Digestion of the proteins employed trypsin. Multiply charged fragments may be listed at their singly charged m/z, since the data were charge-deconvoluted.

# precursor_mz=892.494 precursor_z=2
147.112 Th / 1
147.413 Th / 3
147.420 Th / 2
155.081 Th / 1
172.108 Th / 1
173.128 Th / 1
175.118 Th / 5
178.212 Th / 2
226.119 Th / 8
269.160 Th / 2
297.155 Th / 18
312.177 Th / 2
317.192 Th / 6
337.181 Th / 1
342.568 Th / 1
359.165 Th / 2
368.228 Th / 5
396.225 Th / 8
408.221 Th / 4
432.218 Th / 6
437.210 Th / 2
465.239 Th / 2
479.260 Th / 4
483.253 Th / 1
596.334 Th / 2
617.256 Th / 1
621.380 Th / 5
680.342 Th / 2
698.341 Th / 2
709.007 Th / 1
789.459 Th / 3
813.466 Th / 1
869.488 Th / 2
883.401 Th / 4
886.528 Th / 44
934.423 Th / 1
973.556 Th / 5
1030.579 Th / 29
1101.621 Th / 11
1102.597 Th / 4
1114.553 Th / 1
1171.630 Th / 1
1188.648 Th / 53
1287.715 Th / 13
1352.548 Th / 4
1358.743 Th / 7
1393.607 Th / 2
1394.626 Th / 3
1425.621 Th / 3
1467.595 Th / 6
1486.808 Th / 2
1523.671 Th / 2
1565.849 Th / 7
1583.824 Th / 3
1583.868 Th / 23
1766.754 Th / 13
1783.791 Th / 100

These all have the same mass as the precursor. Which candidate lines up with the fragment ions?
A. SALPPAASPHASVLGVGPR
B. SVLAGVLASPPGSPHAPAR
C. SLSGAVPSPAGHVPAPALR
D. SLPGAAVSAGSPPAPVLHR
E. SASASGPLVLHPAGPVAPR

Answer: D
b and y ion matches: 3 for A, 1 for B, 2 for C, 14 for D and 3 for E.

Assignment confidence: very strong
Annotation:
ion	m/z
y1	175.118
y2	312.177
y5	621.380
y7	789.459
y8	886.528
y9	973.556
y10	1030.579
y11	1101.621
y12	1188.648
y13	1287.715
y14	1358.743
y16	1486.808
y17	1583.868
b7	596.334
y8-NH3	869.488
y12-NH3	1171.630
y17-H2O	1565.849
b4-H2O	337.181
b5-H2O	408.221
b6-H2O	479.260
a2	173.128
internal PG	155.081
internal PGA	226.119
internal PGAA	297.155
internal PGAAV	396.225
internal PGAAVS	483.253